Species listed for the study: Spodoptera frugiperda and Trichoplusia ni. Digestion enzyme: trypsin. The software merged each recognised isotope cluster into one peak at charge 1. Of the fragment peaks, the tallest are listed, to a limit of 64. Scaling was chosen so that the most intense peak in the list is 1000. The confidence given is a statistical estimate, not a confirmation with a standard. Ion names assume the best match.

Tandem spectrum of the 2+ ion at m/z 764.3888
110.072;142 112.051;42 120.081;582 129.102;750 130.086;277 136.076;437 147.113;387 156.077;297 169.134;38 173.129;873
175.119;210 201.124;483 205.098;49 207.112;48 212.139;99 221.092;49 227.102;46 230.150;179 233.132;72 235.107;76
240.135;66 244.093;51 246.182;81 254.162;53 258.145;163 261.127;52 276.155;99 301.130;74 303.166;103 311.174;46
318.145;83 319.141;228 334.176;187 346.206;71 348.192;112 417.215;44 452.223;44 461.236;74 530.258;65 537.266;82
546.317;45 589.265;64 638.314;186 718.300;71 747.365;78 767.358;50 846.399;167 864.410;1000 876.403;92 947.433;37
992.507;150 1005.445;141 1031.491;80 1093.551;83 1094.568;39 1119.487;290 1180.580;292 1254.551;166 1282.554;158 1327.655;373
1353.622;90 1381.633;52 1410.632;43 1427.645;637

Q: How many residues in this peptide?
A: 14 residues.

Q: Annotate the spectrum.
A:
147.113	y1+
276.155	y2+
537.266	y5+
638.314	y6+
767.358	y7+
864.410	y8+
992.507	y9+
1093.551	y10+
1180.580	y11+
1327.655	y12+
201.124	b2+
348.192	b3+
129.102	y1-H2O+
130.086	y1-NH3+
258.145	y2-H2O+
846.399	y8-H2O+
417.215	b4-H2O+
173.129	a2+
205.098	int GF
207.112	int FS-CO
212.139	int TK-H2O
227.102	int PE
230.150	int TK
235.107	int FS
589.265	int PETGGF
120.081	immonium F

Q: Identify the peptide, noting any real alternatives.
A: SIFSTKPETGGFEK
Confidence: secure
Not ruled out: none

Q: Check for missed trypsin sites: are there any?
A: No site was missed.